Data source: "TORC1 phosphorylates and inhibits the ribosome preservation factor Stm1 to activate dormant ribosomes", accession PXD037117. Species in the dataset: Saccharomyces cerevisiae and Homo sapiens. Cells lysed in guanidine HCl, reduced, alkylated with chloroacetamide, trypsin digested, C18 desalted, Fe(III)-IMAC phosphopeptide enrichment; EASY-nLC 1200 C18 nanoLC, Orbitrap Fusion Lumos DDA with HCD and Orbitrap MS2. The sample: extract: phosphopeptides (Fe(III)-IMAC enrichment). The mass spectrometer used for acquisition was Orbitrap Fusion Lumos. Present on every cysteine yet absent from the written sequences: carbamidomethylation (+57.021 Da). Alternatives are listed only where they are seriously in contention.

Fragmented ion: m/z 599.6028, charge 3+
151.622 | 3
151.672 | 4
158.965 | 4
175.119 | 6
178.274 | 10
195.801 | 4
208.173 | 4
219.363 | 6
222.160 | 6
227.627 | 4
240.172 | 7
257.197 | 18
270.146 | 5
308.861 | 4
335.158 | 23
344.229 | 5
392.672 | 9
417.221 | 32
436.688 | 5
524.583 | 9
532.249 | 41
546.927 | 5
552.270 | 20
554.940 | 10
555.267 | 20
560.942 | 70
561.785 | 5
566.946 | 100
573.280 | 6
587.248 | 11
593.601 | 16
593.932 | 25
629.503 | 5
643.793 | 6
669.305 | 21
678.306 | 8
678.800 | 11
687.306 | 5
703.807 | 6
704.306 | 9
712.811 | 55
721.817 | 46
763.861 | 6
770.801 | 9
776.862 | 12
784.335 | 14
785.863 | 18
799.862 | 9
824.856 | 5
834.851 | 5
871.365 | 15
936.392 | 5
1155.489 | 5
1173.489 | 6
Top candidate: KKSS[+79.9663]ISNTSDHDGANR, likely, 80% / KKS[+79.9663]SISNTSDHDGANR, unlikely, 20%
Localization is not certain.
Precursor neutral mass: 1795.787 Da
Fragment assignments under the best match:
151.622 | 3 = n/a
151.672 | 4 = n/a
158.965 | 4 = n/a
175.119 | 6 = y1
178.274 | 10 = n/a
195.801 | 4 = n/a
208.173 | 4 = n/a
219.363 | 6 = n/a
222.160 | 6 = n/a
227.627 | 4 = n/a
240.172 | 7 = b2-NH3
257.197 | 18 = b2
270.146 | 5 = n/a
308.861 | 4 = n/a
335.158 | 23 = y6(2+)
344.229 | 5 = b3
392.672 | 9 = y7(2+)
417.221 | 32 = y4
436.688 | 5 = n/a
524.583 | 9 = n/a
532.249 | 41 = y5
546.927 | 5 = n/a
552.270 | 20 = n/a
554.940 | 10 = n/a
555.267 | 20 = n/a
560.942 | 70 = n/a
561.785 | 5 = n/a
566.946 | 100 = p-H3PO4(3+)
573.280 | 6 = n/a
587.248 | 11 = y11(2+)
593.601 | 16 = p-H2O(3+)
593.932 | 25 = p-NH3(3+)
629.503 | 5 = n/a
643.793 | 6 = y12(2+)
669.305 | 21 = y6
678.306 | 8 = y13-H3PO4(2+)
678.800 | 11 = y13-H3PO4(2+) isotope
687.306 | 5 = n/a
703.807 | 6 = n/a
704.306 | 9 = n/a
712.811 | 55 = n/a
721.817 | 46 = y14-H3PO4(2+)
763.861 | 6 = n/a
770.801 | 9 = y14(2+)
776.862 | 12 = n/a
784.335 | 14 = y7
785.863 | 18 = y15-H3PO4(2+)
799.862 | 9 = n/a
824.856 | 5 = n/a
834.851 | 5 = y15(2+)
871.365 | 15 = y8
936.392 | 5 = n/a
1155.489 | 5 = y11-H2O
1173.489 | 6 = y11